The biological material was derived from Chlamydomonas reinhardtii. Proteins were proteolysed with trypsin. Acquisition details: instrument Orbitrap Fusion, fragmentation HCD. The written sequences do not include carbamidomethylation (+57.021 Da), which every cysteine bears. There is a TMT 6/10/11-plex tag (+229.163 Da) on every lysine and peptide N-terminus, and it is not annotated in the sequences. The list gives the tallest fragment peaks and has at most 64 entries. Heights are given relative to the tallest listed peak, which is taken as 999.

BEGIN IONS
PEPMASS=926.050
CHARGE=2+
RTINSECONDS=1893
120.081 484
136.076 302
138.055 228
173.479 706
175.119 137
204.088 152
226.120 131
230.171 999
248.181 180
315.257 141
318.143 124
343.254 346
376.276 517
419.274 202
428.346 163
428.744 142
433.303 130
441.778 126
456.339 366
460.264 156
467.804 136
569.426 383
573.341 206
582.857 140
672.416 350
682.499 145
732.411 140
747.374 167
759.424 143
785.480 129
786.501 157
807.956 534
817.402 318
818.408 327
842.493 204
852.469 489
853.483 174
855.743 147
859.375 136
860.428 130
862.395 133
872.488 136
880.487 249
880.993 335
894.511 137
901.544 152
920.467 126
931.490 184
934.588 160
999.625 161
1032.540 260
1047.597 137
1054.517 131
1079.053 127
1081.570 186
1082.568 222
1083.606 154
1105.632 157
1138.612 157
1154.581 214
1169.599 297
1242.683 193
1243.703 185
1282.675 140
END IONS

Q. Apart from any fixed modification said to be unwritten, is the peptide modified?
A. Modifications to report: none.

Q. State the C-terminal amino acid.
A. Lysine, i.e. K.

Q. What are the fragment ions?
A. 376.276 -> y1 +K, 852.469 -> y5, 1082.568 -> y7 +TE, 1169.599 -> y8 +S, 1282.675 -> y9 +I, 343.254 -> b1 +L, 456.339 -> b2 +L, 569.426 -> b3 +I, 682.499 -> b4 +I, 999.625 -> b7 +STE, 315.257 -> a1, 428.346 -> a2, 136.076 -> Imm-Y, 230.171 -> intact tag

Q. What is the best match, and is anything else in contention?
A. LLIISTEPYSEK
Confidence: 99%

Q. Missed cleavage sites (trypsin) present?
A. Zero.